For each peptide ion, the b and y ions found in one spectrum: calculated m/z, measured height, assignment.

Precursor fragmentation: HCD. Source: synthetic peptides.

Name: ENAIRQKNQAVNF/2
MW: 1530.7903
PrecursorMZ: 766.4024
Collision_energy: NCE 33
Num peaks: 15
166.0863 34 y(1)
280.1292 75 y(2)
315.1299 93 b(3)
541.7887 39 b(9)++
577.3073 93 b(10)++
584.3151 58 b(5)
626.8415 92 b(11)++
683.8629 100 b(12)++
712.3737 37 b(6)
840.4686 63 b(7)
954.5115 39 b(8)
1082.5702 44 b(9)
1104.5908 27 y(9)
1153.6073 37 b(10)
1252.6757 41 b(11)

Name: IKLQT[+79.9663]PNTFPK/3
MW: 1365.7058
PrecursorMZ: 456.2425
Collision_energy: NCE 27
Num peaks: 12
147.1128 32 y(1)
242.1863 33 b(2)
244.1656 100 y(2)
352.1923 59 y(6)++
355.2704 9 b(3)
391.2340 14 y(3)
483.3289 12 b(4)
492.2816 31 y(4)
563.2706 9 y(9)++
606.3246 38 y(5)
627.3181 75 y(10)++
703.3774 80 y(6)

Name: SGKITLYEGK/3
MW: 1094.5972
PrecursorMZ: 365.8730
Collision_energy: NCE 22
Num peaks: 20
137.0815 3 b(3)++
145.0608 2 b(2)
147.1128 7 y(1)
204.1343 38 y(2)
244.1474 6 b(5)++
248.6237 24 y(4)++
273.1557 4 b(3)
300.6894 3 b(6)++
305.1658 5 y(5)++
333.1768 30 y(3)
386.2398 8 b(4)
476.2791 3 y(8)++
487.2875 63 b(5)
496.2402 100 y(4)
504.7899 13 y(9)++
600.3715 34 b(6)
609.3243 14 y(5)
710.3719 5 y(6)
763.4349 2 b(7)
823.4560 4 y(7)

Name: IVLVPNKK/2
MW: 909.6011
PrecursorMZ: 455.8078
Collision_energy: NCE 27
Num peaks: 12
147.1128 4 y(1)
213.1598 55 b(2)
275.2078 2 y(2)
326.2438 16 b(3)
349.7316 5 y(6)++
389.2507 2 y(3)
399.2658 12 y(7)++
425.3122 2 b(4)
486.3035 70 y(4)
585.3719 21 y(5)
698.4559 100 y(6)
797.5244 15 y(7)

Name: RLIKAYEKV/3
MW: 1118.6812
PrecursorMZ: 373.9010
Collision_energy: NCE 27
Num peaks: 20
118.0863 29 y(1)
246.1812 37 y(2)
256.1894 2 b(4)++
269.6472 4 y(4)++
270.1924 34 b(2)
291.7079 45 b(5)++
305.1658 10 y(5)++
369.2133 8 y(6)++
373.2396 8 b(6)++
375.2238 23 y(3)
383.2765 100 b(3)
437.7609 11 b(7)++
501.8084 54 b(8)++
511.3715 34 b(4)
538.2871 43 y(4)
582.4086 11 b(5)
609.3243 48 y(5)
737.4192 8 y(6)
745.4719 9 b(6)
874.5145 27 b(7)

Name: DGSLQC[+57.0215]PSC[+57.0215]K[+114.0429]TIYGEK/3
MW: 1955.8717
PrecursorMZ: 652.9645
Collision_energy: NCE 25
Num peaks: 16
147.1128 19 y(1)
173.0557 14 b(2)
260.0877 37 b(3)
333.1768 15 y(3)
496.2402 19 y(4)
556.7739 6 y(8)++
600.2899 13 y(9)++
609.3243 15 y(5)
648.8163 98 y(10)++
710.3719 19 y(6)
728.8316 100 y(11)++
792.8609 47 y(12)++
849.4029 46 y(13)++
892.9189 26 y(14)++
952.5098 6 y(7)
1296.6252 25 y(10)

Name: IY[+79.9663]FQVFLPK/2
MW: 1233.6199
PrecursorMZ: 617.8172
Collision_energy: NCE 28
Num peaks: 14
147.1128 8 y(1)
244.1656 100 y(2)
357.1210 75 b(2)
357.2496 20 y(3)
504.1894 14 b(3)
504.3181 20 y(4)
603.3865 18 y(5)
632.2480 21 b(4)
731.3164 23 b(5)
731.4450 14 y(6)
878.3848 11 b(6)
878.5134 63 y(7)
991.4689 9 b(7)
1121.5431 48 y(8)